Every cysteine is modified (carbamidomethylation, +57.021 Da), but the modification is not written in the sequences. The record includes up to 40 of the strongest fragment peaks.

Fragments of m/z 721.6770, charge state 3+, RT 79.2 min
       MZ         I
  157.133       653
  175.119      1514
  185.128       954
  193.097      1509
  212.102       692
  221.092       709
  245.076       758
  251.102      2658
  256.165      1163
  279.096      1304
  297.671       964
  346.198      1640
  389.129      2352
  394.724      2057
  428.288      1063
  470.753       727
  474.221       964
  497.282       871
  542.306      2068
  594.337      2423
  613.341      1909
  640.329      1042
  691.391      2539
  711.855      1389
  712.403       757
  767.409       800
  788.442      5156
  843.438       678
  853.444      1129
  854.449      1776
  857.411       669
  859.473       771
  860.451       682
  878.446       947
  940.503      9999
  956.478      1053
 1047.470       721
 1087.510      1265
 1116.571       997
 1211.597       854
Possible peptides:
1. DYEPPSLSSAPCAPPPPPQR - good, 90%
Mods: only the fixed ones
Elemental formula: C95H143N25O31S
Error: -0.5 ppm
Explained intensity: 40%
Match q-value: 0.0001
Protein: Afadin (Afdn, Q9QZQ1)
Position in protein: 1689-1708
Order not shown by the fragments: D1-Y2, P4-A10, P11-C12, P17-Q19
Assignments:
ion	m/z
y1	175.119
y4	497.282
y5	594.337
y5²⁺	297.671
y6	691.391
y6²⁺	346.198
y7	788.442
y7²⁺	394.724
y8	859.473
y10	1116.571
y17²⁺	878.446
b2	279.096
b10	1047.470
a2	251.102

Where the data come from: The sample under study is from Mus musculus. Sample conditions: material: whole brain; genotype: wild type (Grb2 fl/fl control). The digestion used trypsin. Instrument: Q Exactive Plus; fragmentation: HCD.